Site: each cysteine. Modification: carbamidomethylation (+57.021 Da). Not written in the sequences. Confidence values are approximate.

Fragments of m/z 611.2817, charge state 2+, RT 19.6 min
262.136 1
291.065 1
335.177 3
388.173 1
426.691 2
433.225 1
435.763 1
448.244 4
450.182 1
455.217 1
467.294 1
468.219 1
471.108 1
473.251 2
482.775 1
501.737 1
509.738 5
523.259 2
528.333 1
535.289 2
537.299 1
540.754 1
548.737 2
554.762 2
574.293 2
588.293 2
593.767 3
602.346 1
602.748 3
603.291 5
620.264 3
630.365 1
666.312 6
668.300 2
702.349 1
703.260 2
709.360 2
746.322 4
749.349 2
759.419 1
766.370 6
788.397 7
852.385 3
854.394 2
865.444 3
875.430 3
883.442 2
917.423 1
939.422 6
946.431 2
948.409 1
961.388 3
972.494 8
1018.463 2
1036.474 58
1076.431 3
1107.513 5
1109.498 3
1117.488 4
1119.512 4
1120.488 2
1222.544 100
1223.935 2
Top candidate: NAPSWM[Oxidation]AICR
Conf.: 50%
Next best: NAPSWM[Oxidation]ALCR (confidence 50%)
These differ only by I and L, which have the same mass.
Peak annotations, taking the likeliest candidate: {"426.691": "y6 2+", "509.738": "y8-H2O 2+", "666.312": "y5", "852.385": "y6", "939.422": "y7", "1018.463": "y8-H2O", "1036.474": "y8", "1107.513": "y9"}

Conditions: The biological source of the sample is Phytophthora nicotianae. Sample details: material: zoospore flagella membrane fraction; time: zoospore stage; medium: V8 liquid medium, then 2% water agar for 7 days, zoospores released in water; extract: membrane-enriched (Mem-PER), SDS-PAGE gel band in-gel tryptic digest. The protease here was trypsin. The peptides were measured on timsTOF Pro.